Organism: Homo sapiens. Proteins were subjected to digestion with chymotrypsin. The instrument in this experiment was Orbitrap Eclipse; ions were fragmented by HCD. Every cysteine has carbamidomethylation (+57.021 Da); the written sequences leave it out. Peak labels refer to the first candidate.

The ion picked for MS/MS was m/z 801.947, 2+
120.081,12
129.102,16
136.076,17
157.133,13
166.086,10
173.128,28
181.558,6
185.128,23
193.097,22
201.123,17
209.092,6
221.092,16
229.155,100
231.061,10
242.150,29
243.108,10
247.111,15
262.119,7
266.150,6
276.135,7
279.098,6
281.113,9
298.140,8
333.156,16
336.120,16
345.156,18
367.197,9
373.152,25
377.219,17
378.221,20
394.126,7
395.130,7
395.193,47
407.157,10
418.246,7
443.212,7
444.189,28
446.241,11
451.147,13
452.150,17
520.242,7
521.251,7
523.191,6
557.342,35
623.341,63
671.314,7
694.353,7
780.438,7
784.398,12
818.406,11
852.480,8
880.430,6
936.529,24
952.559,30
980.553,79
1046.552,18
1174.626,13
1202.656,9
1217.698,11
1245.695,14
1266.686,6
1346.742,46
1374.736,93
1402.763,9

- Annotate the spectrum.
  173.128: a2, 201.123: b2, 229.155: y2, 266.150: internal PPA, 298.140: internal PAE, 395.193: internal PPAE, 557.342: b5, 623.341: y6, 952.559: a9, 980.553: b9, 1046.552: y10, 1202.656: y11, 1217.698: a12, 1245.695: b12, 1346.742: a13, 1374.736: b13, 1402.763: y13

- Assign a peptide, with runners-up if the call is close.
  TVTVRPPTQPPAEPL
How sure: confident

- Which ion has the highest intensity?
  The peak at m/z 229.155 belongs to y2, i.e. the last 2 residues (PL), charge 1+.

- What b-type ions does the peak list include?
  b2, b5, b9, b12 and b13.